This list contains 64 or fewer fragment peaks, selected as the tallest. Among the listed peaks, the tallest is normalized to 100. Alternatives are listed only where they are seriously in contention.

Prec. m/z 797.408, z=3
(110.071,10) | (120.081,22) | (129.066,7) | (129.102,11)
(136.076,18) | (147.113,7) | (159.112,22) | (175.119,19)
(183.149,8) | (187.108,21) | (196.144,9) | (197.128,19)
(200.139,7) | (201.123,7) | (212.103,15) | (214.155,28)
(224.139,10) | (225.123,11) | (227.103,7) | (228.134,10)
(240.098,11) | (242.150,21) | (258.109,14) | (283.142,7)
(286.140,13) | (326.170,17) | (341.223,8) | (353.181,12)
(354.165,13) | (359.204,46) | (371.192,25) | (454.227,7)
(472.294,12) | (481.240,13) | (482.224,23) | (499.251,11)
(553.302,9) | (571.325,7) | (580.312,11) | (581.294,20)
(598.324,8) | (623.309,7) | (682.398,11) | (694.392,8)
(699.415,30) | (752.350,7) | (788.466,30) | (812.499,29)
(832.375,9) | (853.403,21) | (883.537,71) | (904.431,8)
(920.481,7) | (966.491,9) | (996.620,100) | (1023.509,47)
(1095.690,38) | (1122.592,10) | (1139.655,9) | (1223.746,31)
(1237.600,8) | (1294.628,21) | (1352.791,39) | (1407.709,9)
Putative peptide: [Gln->pyro-Glu]-QDLPNAMNAAEITDKLGLHSLR
Probability: 0.60
Fragment assignments: {"H immonium": 110.071, "y1": 175.119, "y6": 682.398, "y17^2": 920.481, "y10": 1139.655}

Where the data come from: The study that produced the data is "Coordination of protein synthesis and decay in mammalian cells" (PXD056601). The sample derives from Mus musculus. Cleavage enzyme: trypsin. MS instrument: Orbitrap Exploris 480 | fragmentation: HCD.